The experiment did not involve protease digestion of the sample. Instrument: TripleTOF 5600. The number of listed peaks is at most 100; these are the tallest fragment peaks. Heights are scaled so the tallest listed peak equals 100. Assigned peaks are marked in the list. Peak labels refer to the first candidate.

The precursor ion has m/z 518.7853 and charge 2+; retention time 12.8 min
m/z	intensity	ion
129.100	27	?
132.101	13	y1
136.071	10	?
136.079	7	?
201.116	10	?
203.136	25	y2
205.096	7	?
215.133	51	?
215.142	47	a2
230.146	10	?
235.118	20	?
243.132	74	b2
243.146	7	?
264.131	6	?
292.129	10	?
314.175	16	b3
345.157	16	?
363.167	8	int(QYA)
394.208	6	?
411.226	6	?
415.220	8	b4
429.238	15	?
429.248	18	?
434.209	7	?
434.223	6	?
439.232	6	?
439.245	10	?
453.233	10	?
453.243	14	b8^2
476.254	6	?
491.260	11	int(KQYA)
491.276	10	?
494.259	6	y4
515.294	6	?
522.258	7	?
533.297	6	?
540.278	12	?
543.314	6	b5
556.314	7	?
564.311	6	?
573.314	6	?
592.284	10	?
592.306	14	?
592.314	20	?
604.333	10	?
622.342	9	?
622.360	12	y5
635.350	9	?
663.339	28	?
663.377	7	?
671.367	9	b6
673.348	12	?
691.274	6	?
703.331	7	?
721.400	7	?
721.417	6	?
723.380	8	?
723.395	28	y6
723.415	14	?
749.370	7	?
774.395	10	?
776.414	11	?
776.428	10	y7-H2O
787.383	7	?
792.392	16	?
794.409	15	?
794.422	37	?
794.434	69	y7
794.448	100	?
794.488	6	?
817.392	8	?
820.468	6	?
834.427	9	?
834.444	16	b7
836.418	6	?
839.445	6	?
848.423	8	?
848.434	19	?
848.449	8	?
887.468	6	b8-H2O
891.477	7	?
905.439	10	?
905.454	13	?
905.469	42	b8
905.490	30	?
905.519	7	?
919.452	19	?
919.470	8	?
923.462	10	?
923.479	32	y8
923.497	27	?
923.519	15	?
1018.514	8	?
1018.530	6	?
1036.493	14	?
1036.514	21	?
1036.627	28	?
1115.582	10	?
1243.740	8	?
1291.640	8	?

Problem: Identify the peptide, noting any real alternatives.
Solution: IEATKQYAL
How sure: 0.99

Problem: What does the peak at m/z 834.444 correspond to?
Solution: You are looking at b7 at m/z 834.444, which corresponds to the first 7 residues (IEATKQY), charge 1+.